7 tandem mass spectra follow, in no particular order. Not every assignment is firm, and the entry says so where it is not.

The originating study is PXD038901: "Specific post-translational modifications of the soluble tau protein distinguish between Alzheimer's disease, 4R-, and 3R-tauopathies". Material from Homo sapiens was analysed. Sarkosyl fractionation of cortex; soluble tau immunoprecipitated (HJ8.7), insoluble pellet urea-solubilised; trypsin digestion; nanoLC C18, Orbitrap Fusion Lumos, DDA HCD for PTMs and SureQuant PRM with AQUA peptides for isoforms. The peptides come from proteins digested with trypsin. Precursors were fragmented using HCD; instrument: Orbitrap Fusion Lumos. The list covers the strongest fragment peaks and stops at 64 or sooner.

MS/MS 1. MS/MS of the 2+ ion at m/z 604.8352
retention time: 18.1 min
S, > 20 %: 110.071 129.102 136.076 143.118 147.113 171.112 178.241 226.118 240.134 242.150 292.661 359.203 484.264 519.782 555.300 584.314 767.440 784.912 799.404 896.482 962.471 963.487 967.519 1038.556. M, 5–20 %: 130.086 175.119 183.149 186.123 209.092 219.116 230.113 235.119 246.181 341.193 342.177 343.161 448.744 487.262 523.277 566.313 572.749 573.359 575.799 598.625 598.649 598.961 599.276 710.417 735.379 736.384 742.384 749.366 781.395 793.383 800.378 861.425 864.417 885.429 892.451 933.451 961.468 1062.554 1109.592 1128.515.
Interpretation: VAAAEGHVEVVK
Estimated confidence: 99%
Matched peaks: 147.113: y1; 246.181: y2; 573.359: y5; 710.417: y6; 767.440: y7; 896.482: y8; 448.744: y8^2; 967.519: y9; 484.264: y9^2; 1038.556: y10; 519.782: y10^2; 1109.592: y11; 555.300: y11^2; 171.112: b2; 242.150: b3; 735.379: b8; 864.417: b9; 963.487: b10; 1062.554: b11; 129.102: y1-H2O; 130.086: y1-NH3; 143.118: a2; 343.161: int(AAAE); 110.071: immonium H

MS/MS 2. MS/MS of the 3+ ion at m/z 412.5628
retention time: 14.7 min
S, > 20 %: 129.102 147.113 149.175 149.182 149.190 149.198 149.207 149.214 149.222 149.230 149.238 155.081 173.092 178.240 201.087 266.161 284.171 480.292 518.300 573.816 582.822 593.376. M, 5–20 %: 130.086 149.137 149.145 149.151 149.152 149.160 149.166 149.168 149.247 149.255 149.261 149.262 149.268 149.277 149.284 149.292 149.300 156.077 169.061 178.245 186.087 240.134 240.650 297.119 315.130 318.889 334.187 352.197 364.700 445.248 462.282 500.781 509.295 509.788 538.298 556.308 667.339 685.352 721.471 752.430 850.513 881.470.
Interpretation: AEGQEKIPVHK
Estimated confidence: 99%
Matched peaks: 147.113: y1; 284.171: y2; 480.292: y4; 240.650: y4^2; 593.376: y5; 721.471: y6; 850.513: y7; 518.300: y9^2; 582.822: y10^2; 201.087: b2; 129.102: y1-H2O; 130.086: y1-NH3; 266.161: y2-H2O; 462.282: y4-H2O; 509.295: y9-H2O^2; 509.788: y9-NH3^2; 573.816: y10-H2O^2; 173.092: a2; 297.119: int(EGQ-H2O); 315.130: int(EGQ); 334.187: int(PVH)

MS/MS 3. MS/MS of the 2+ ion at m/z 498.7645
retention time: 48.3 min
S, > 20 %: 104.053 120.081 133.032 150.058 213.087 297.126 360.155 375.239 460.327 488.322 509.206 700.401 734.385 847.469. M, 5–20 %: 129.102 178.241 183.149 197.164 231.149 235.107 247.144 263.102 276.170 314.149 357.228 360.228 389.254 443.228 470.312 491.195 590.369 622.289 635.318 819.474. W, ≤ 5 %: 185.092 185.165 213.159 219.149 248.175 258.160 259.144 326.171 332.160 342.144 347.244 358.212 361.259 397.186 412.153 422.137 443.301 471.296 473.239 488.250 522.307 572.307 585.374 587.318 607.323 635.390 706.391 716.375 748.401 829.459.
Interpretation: KFVIPDFM
Estimated confidence: 99%
Matched peaks: 150.058: y1; 297.126: y2; 412.153: y3; 509.206: y4; 622.289: y5; 276.170: b2; 375.239: b3; 488.322: b4; 585.374: b5; 700.401: b6; 847.469: b7; 491.195: y4-H2O; 258.160: b2-H2O; 259.144: b2-NH3; 357.228: b3-H2O; 358.212: b3-NH3; 470.312: b4-H2O; 471.296: b4-NH3; 829.459: b7-H2O; 248.175: a2; 347.244: a3; 460.327: a4; 819.474: a7; 185.092: int(PD-CO); 185.165: int(VI-CO); 213.087: int(PD); 213.159: int(VI); 219.149: int(FV-CO); 235.107: int(DF-CO); 247.144: int(FV); 263.102: int(DF); 326.171: int(IPD); 360.155: int(PDF); 360.228: int(FVI); 473.239: int(IPDF); 104.053: immonium M; 120.081: immonium F

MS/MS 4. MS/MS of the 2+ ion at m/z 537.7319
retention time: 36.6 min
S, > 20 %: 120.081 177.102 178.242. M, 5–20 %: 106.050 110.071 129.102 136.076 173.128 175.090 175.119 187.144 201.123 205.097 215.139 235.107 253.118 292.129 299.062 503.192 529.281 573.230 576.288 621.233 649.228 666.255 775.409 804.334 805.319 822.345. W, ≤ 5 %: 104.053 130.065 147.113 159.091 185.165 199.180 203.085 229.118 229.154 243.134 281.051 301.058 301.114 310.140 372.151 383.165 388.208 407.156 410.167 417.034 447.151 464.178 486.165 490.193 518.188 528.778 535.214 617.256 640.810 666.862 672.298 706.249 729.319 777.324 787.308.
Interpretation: MAGNEYVGFS
Estimated confidence: 99%
Matched peaks: 106.050: y1; 253.118: y2; 310.140: y3; 203.085: b2; 503.192: b5; 666.255: b6; 822.345: b8; 235.107: y2-H2O; 292.129: y3-H2O; 486.165: b5-NH3; 649.228: b6-NH3; 804.334: b8-H2O; 805.319: b8-NH3; 175.090: a2; 177.102: int(GF-CO); 205.097: int(GF); 301.114: int(GNE); 372.151: int(AGNE); 407.156: int(NEY); 464.178: int(GNEY); 104.053: immonium M; 120.081: immonium F; 136.076: immonium Y

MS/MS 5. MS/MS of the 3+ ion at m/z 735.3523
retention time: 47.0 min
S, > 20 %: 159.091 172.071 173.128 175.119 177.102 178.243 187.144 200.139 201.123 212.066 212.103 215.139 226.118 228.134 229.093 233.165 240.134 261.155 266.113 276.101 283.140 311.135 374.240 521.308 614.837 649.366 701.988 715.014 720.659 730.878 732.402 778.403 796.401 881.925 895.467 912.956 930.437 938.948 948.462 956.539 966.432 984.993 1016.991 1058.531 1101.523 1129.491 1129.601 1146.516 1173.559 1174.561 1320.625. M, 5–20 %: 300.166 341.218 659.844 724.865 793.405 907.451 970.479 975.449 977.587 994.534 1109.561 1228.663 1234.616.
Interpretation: (carb)-QGVNNAEKFDYVM(ox)QFLNK
Estimated confidence: 80%
Matched peaks: 261.155: y2; 374.240: y3; 521.308: y4; 649.366: y5; 796.401: y6; 895.467: y7; 1058.531: y8; 1173.559: y9; 1320.625: y10; 724.865: y11^2; 881.925: y14^2; 938.948: y15^2; 1016.991: y17^2; 172.071: b1; 229.093: b2; 1146.516: b10; 732.402: y6-CH4SO; 994.534: y8-CH4SO; 1109.561: y9-CH4SO; 930.437: y15-NH3^2; 984.993: y17-CH4SO^2; 212.066: b2-NH3; 311.135: b3-NH3; 1129.491: b10-NH3; 300.166: a3; 200.139: int(LN-CO); 228.134: int(LN); 276.101: int(M(ox)Q); 1174.561: y9 13C

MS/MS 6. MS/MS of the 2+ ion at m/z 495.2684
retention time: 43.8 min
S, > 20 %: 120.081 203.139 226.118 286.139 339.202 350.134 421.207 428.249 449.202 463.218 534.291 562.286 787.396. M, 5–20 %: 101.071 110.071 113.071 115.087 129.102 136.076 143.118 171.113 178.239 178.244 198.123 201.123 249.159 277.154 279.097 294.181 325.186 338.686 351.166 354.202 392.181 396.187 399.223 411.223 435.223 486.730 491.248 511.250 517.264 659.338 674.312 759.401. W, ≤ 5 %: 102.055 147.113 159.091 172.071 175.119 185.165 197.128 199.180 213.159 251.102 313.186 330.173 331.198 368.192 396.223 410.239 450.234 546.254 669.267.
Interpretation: VADYIPQLA
Estimated confidence: 99%
Matched peaks: 203.139: y2; 331.198: y3; 428.249: y4; 171.113: b2; 286.139: b3; 449.202: b4; 562.286: b5; 659.338: b6; 787.396: b7; 313.186: y3-H2O; 410.239: y4-H2O; 411.223: y4-NH3; 143.118: a2; 421.207: a4; 534.291: a5; 759.401: a7; 339.202: int(IPQ); 350.134: int(ADY); 392.181: int(DYI); 463.218: int(ADYI); 101.071: immonium Q; 136.076: immonium Y

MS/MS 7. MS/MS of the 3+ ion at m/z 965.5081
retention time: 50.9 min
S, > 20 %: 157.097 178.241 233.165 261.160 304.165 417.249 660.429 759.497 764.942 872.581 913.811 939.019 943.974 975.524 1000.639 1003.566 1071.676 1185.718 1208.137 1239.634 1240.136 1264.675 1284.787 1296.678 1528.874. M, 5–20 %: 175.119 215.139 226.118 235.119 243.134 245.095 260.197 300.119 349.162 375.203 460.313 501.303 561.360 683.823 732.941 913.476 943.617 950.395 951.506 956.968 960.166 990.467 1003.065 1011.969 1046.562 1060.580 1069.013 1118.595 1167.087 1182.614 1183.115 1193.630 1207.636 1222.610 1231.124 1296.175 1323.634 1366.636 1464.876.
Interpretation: (carb)-LFLNEDDKPHNPM(ox)VNAGAIVVTSLIK
Estimated confidence: 55%
Next best: (carb)-LFLNEDDKPHNP(ox)MVNAGAIVVTSLIK, 35%
Matched peaks for the leading candidate: 260.197: y2; 460.313: y4; 561.360: y5; 660.429: y6; 759.497: y7; 872.581: y8; 943.617: y9; 1000.639: y10; 1071.676: y11; 1185.718: y12; 1284.787: y13; 1528.874: y15; 764.942: y15^2; 939.019: y18^2; 1003.065: y19^2; 1060.580: y20^2; 1182.614: y22^2; 1239.634: y23^2; 1296.175: y24^2; 913.476: y25^3; 157.097: b1; 304.165: b2; 417.249: b3; 1366.636: b11; 683.823: b11^2; 1011.969: b18^2; 1464.876: y15-CH4SO; 732.941: y15-CH4SO^2; 1207.636: y23-CH4SO^2; 1231.124: y23-NH3^2; 233.165: int(FL-CO); 235.119: int(PH); 245.095: int(PM(ox)); 261.160: int(FL); 349.162: int(PHN); 375.203: int(FLN); 913.811: y25^3 13C; 1003.566: y19^2 13C; 1183.115: y22^2 13C; 1208.137: y23-CH4SO^2 13C; 1240.136: y23^2 13C; 1296.678: y24^2 13C